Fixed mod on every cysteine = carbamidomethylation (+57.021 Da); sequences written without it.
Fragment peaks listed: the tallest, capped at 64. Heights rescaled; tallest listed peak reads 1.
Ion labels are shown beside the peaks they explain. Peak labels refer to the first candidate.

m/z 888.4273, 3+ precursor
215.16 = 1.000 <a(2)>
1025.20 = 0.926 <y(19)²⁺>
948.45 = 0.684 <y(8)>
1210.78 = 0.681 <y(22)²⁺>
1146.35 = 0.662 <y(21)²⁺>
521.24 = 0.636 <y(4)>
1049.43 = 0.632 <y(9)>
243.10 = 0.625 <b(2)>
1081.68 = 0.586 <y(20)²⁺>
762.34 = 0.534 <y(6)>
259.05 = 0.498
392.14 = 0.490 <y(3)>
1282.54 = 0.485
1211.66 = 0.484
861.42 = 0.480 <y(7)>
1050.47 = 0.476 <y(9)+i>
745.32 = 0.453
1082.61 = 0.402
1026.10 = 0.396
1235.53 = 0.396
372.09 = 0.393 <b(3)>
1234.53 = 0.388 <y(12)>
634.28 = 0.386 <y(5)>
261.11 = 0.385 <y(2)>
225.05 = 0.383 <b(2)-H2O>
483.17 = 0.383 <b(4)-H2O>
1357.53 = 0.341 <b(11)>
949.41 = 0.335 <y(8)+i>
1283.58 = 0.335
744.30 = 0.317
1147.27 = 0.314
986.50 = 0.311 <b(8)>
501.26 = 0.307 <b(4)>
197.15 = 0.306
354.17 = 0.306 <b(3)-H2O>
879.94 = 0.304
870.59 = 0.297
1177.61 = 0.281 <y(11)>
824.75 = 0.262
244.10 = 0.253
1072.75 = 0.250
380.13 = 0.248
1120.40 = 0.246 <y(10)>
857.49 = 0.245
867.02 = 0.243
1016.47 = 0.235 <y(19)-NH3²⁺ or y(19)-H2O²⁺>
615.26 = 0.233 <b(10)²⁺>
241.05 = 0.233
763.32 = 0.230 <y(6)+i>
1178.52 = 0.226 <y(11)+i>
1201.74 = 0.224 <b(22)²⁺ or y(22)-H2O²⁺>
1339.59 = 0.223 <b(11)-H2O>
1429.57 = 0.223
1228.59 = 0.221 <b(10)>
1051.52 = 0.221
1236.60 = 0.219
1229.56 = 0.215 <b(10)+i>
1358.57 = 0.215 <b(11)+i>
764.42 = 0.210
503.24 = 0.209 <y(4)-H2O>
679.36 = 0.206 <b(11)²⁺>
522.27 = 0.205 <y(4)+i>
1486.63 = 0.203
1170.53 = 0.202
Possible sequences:
- ELEEISERLEEAGGATSVQIEMNK with an M+1 precursor (0.70)

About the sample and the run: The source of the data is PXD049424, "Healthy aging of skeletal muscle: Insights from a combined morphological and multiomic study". This sample is of Homo sapiens origin. The sample: material: skeletal muscle biopsy; clinical group: healthy (no neuromuscular disorder); extract: whole tissue protein lysate, tryptic digest. Protein digestion was performed with trypsin. Instrument used: Orbitrap Fusion Lumos. Fragmentation used: HCD. Expect fragment mass errors of up to 0.5 m/z.